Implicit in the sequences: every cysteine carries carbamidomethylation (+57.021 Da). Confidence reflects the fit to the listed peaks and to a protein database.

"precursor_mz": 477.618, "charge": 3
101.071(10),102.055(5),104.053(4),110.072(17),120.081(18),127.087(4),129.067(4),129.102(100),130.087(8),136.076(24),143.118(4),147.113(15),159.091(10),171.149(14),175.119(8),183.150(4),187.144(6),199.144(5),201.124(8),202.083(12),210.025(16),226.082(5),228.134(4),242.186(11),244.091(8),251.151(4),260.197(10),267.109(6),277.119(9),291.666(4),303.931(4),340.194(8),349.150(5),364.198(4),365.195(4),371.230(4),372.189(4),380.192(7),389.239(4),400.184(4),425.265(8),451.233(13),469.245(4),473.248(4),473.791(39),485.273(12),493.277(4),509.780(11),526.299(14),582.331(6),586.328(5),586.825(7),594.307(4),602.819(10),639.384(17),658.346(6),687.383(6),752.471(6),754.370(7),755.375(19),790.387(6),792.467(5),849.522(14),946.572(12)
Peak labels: 147.113 [y1] | 260.197 [y2] | 389.239 [y3] | 526.299 [y4] | 639.384 [y5] | 752.471 [y6] | 849.522 [y7] | 425.265 [y7^2+] | 946.572 [y8] | 473.791 [y8^2+] | 242.186 [b2] | 485.273 [b4] | 582.331 [b5] | 291.666 [b5^2+] | 340.194 [b6^2+] | 792.467 [b7] | 586.328 [b10^2+] | 129.102 [y1-18] | 130.087 [y1-17] | 371.230 [y3-18] | 586.825 [y10-17^2+] | 372.189 [KQD internal] | 380.192 [IHE internal] | 469.245 [KQDP internal] | 493.277 [IIHE internal] | 687.383 [PPIIHE internal] | 101.071 [imm Q] | 102.055 [imm E] | 110.072 [imm H]
Best candidate: LKQDPPIIHELK
Probability correct: 99%
Mods: none
Formula: C66H111N17O18
Monoisotopic mass: 1429.8293 Da
Share of listed intensity explained: 57%
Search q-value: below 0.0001
Precursor neutral mass: 1429.832 Da
Residues whose order the peaks leave open: L1-K2, Q3-D4

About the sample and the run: The sample was prepared from Mus musculus. Experimental condition: genotype: wild type; health: healthy. The sample was digested using trypsin. Acquired on Q Exactive HF-X with HCD.